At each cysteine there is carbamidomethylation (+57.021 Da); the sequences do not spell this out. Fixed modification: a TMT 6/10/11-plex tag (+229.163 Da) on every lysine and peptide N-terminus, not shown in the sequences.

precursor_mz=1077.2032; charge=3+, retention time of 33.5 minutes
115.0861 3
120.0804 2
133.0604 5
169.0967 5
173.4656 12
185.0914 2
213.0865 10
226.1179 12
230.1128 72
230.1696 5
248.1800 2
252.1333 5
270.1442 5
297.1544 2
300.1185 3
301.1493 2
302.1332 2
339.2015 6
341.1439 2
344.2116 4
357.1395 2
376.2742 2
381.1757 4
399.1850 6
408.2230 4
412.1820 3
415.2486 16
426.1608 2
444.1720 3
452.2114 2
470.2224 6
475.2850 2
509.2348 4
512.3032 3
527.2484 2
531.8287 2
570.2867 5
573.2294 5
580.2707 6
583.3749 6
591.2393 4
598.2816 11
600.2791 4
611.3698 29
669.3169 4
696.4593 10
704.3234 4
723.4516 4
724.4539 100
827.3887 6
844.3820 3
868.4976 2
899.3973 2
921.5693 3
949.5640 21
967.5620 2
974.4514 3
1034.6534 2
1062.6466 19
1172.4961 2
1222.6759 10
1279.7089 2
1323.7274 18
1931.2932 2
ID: NAPVLPQICTPSDGSFIGTFAPATEAGAPN
Confidence: probable
PTMs: only the fixed ones; Neutral mass: 3228.588 Da; Residues the ladder does not order: P6-Q7, P11-A21, P22-G27
Annotated peaks: 724.4539 b5 | 230.1128 y2 | 611.3698 b4 | 949.5640 b7 | 1062.6466 b8 | 1323.7274 b10 | 415.2486 b2 | 226.1179 internal PQ | 696.4593 a5 | 1222.6759 b9 | 213.0865 y2-NH3 | 339.2015 internal LPQ | 583.3749 a4 | 470.2224 internal PATEA | 827.3887 y9 | 399.1850 internal PATE | 230.1696 whole tag | 252.1333 internal PAT-H2O | 270.1442 internal PAT | 169.0967 internal AP | 133.0604 y1 | 344.2116 b1 | 591.2393 internal PSDGSF | 600.2791 internal PQICT | 512.3032 b3 | 921.5693 a7 | 300.1185 internal PSD | 444.1720 internal PSDGS | 412.1820 y5-NH3 | 1034.6534 a8 | 357.1395 internal PSDG | 301.1493 y3 | 120.0804 imm(F) | 341.1439 y4-NH3 | 185.0914 internal PS | 302.1332 internal ATE | 527.2484 internal PATEAG | 297.1544 internal AGAP

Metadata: Biological source: Thermochaetoides thermophila. Recorded for this sample: strain: CGMCC 3.17990; material: mycelium; medium: CCM medium; time: 3 days growth; temperature: 30, 50 and 55 °C mixed in one TMT set; fraction: 6. Digest: trypsin. Instrument: Q Exactive Plus, HCD.